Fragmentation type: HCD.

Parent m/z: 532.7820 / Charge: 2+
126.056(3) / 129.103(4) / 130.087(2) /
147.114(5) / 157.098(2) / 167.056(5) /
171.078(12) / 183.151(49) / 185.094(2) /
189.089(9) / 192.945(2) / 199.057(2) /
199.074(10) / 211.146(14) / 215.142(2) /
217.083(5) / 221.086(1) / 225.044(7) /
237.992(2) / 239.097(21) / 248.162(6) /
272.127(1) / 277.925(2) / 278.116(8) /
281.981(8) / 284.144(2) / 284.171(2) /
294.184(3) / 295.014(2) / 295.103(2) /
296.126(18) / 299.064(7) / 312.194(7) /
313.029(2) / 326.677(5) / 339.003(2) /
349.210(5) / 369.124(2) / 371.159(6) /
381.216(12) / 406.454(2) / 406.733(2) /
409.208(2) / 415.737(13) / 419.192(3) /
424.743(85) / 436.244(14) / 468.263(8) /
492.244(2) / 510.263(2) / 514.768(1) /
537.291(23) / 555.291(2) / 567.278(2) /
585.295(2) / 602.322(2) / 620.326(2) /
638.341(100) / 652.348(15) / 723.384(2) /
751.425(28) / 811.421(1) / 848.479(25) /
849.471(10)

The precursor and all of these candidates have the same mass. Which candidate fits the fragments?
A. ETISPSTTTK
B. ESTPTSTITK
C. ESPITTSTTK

C, i.e. ESPITTSTTK.

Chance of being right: 0.99
Marked peaks: y6 at 638.341 | y8++ at 424.743 | internal PI-CO at 183.151 | y7 at 751.425 | y8 at 848.479 | y5 at 537.291 | b3-H2O at 296.126 | internal PI at 211.146 | y4 at 436.244 | y8-H2O++ at 415.737 | b2-H2O at 199.074 | a2 at 189.089 | y9++ at 468.263 | internal PIT at 312.194 | y2 at 248.162 | y3 at 349.210 | b2 at 217.083 | y1 at 147.114 | y1-H2O at 129.103 | internal PIT-H2O at 294.184 | internal SP-CO at 157.098 | internal SP at 185.094 | y6-H2O at 620.326 | b5-H2O at 510.263 | internal IT at 215.142 | y1-NH3 at 130.087 | b4-H2O at 409.208